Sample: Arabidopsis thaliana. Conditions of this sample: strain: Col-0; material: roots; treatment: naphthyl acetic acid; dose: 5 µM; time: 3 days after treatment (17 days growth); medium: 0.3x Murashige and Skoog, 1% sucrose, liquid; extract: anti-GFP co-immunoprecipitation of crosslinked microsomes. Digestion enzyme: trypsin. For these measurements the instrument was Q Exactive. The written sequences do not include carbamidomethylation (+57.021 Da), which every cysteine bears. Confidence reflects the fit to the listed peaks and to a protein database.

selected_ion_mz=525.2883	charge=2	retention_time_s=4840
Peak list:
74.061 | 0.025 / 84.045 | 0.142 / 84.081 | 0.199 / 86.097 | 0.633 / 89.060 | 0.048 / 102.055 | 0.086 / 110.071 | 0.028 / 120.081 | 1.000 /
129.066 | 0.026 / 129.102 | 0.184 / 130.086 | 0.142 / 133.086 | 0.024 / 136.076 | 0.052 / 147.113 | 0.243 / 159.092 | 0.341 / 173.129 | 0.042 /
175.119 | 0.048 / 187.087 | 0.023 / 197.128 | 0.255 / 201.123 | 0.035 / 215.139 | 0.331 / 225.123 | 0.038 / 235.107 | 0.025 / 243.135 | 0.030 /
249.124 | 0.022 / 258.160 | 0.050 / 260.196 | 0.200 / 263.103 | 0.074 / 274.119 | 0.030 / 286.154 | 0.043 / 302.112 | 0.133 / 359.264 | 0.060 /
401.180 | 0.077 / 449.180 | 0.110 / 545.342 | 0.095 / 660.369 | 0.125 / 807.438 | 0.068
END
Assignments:
- imm(E-H2O), 84.045
- imm(K-NH3), 84.081
- imm(L/I), 86.097
- a1, 102.055
- imm(F), 120.081
- y1-H2O, 129.102
- y1-NH3, 130.086
- y1, 147.113
- imm(W), 159.092
- a2, 215.139
- b2-H2O, 225.123
- int(FD-CO), 235.107
- b2, 243.135
- int(WV-CO), 258.160
- y2, 260.196
- int(FD), 263.103
- int(DW-CO), 274.119
- int(WV), 286.154
- int(DW), 302.112
- y3, 359.264
- int(DWV), 401.180
- int(FDW), 449.180
- y4, 545.342
- y5, 660.369
- y6, 807.438
Proposed peptide: ELFDWVLK, 0.99
Formula: C52H76N10O13 | Precursor mass error: +2.6 ppm | Share of listed intensity explained: 88% | Bonds covered: 6 of 7 | Stretches of unproven order: E1-L2